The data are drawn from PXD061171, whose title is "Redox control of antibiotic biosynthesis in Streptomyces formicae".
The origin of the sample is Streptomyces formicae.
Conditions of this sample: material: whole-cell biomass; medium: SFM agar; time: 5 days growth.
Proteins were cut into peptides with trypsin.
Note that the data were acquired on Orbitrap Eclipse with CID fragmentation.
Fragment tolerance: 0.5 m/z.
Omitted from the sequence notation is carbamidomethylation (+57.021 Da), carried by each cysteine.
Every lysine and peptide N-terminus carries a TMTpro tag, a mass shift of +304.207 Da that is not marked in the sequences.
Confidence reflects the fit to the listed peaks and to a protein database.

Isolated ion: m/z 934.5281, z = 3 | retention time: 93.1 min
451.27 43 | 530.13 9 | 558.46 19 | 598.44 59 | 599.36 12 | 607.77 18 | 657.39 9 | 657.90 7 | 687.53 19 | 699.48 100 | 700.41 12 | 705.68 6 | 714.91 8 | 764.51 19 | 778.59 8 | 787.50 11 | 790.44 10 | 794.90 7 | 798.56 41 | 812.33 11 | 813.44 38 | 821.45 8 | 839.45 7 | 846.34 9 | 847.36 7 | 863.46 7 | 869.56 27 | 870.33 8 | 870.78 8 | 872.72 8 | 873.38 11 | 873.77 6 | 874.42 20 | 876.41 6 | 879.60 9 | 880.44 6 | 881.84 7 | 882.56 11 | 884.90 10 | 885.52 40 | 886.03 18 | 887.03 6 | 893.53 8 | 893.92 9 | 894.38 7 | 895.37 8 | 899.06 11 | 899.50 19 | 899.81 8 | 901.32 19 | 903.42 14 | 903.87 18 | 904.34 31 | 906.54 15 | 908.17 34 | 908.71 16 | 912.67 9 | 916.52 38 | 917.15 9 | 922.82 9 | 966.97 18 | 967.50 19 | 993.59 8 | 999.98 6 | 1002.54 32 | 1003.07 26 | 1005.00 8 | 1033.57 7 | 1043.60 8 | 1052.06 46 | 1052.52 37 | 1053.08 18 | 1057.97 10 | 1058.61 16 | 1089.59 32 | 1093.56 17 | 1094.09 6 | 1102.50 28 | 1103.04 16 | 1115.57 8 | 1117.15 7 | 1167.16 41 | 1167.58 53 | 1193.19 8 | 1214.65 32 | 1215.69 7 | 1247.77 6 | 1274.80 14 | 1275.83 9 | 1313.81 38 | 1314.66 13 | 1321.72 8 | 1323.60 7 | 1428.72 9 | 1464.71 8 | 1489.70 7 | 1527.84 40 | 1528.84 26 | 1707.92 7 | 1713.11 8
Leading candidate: LVGIGENAGVVDVGQGYAVTFK (confident)
Modifications: only the fixed ones; Calculated monoisotopic mass: 2800.5620 Da; Mass error: +0.2 ppm; Share of listed intensity explained: 55%; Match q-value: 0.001; From protein: Phosphoribosylformylglycinamidine synthase subunit PurL (purL, A0A291QBA2); Residues: 79-100; Species: Streptomyces formicae; Cleavage: one end was not made by the enzyme; Order not fixed by the main ion series: L1-I4, G5-N7, G14-Q15
Peak identities: y1 at 451.27, b9(2+) at 558.46, y2 at 598.44, y2 13C at 599.36, b11(2+) at 657.39, b4 at 687.53, y3 at 699.48, y3 13C at 700.41, b12(2+) at 714.91, b13(2+) at 764.51, y12(2+) at 794.90, y4 at 798.56, y14-H2O(2+) at 863.46, y5 at 869.56, y14(2+) at 872.72, b16-H2O(2+) at 876.41, b16(2+) at 885.52, y15-H2O(2+) at 899.06, y15(2+) at 908.17, b17(2+) at 967.50, b18-H2O(2+) at 993.59, b18(2+) at 1002.54, b19(2+) at 1052.06, y18(2+) at 1057.97, b8 at 1058.61, y7 at 1089.59, b20-H2O(2+) at 1093.56, b20(2+) at 1102.50, b9 at 1115.57, b21-H2O(2+) at 1167.16, b10 at 1214.65, b10 13C at 1215.69, y9 at 1274.80, y9 13C at 1275.83, b11 at 1313.81, b11 13C at 1314.66, b12 at 1428.72, b13 at 1527.84, b13 13C at 1528.84, b15 at 1713.11